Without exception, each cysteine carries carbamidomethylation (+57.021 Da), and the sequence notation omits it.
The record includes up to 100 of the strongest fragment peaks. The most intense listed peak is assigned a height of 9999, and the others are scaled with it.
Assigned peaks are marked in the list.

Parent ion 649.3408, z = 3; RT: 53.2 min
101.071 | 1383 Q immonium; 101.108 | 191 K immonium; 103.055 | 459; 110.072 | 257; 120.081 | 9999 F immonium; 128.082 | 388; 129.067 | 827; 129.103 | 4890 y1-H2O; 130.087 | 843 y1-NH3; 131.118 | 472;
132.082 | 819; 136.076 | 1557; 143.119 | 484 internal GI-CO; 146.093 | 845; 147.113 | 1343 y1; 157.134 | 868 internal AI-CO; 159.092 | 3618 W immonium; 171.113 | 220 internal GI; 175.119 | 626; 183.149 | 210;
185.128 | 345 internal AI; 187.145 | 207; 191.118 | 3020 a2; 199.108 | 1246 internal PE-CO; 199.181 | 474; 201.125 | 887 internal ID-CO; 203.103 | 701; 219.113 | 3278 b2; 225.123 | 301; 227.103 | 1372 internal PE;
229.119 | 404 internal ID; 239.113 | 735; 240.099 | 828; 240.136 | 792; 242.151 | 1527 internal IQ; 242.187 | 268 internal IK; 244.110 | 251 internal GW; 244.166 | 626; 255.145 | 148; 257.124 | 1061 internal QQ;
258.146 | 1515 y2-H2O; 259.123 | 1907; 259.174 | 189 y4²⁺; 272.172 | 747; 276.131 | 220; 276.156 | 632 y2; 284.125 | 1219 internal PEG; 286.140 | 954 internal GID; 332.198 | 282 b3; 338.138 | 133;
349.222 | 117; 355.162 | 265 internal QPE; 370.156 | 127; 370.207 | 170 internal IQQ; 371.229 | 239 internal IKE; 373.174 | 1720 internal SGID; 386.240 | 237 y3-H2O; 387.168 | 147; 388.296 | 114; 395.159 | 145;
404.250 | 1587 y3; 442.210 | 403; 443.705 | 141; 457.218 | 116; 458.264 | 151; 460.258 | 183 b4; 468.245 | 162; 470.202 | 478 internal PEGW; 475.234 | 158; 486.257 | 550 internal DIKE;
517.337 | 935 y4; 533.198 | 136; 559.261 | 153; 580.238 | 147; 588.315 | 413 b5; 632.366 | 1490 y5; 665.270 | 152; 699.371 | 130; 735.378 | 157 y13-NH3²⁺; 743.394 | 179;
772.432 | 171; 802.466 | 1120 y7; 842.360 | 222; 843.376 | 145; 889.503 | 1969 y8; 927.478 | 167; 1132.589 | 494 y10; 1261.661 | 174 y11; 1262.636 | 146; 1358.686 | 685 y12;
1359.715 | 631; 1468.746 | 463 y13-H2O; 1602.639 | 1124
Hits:
1. FAIQQPEGWSGIDIKEK: 0.99
Mods: none
Calculated mass: 1944.9945 Da
Share of listed intensity explained: 74%
Backbone bonds with an ion: 13 of 16
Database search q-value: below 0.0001
Precursor neutral mass: 1945.001 Da
Order not fixed by the main ion series: F1-A2, G8-W9, G11-I12

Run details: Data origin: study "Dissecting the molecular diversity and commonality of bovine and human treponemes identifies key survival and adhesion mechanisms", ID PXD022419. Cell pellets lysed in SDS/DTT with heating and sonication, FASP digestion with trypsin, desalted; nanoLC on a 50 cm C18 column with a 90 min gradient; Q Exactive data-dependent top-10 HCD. Sample details: material: cell pellet. The sample was digested using trypsin. Acquisition instrument: Q Exactive.